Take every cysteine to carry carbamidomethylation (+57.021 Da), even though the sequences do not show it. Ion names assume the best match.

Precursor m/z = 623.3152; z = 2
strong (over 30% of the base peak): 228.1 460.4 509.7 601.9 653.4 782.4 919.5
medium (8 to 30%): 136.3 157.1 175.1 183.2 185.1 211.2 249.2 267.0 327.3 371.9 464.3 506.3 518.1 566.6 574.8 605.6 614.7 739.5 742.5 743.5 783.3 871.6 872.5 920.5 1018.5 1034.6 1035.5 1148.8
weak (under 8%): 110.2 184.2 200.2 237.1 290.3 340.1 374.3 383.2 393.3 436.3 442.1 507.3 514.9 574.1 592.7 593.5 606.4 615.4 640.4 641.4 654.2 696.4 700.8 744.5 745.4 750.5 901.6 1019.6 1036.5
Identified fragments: 110.2 immonium H, 136.3 immonium Y, 157.1 y1-H2O, 175.1 y1, 200.2 a2, 211.2 b2-NH3, 228.1 b2, 290.3 y2, 327.3 b3, 460.4 y7^2+, 464.3 b4, 509.7 y8^2+, 566.6 y9^2+, 653.4 y5, 782.4 y6, 783.3 y6 isotope, 919.5 y7, 920.5 y7 isotope, 1018.5 y8, 1019.6 y8 isotope
Sequence: [Carbamyl]-ALVHESIYDR
Confidence: more likely than not, 80%
Competing matches: other (less likely, 20%)
Measured neutral mass: 1244.616 Da

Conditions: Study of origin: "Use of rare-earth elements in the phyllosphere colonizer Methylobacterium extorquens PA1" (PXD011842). This one is from Methylorubrum extorquens PA1. Sample conditions: strain: PA1; material: bacterial cells. Digestion protease: trypsin. MS instrument: Orbitrap Fusion | fragmentation: HCD. Expect fragment mass errors of up to 0.5 m/z.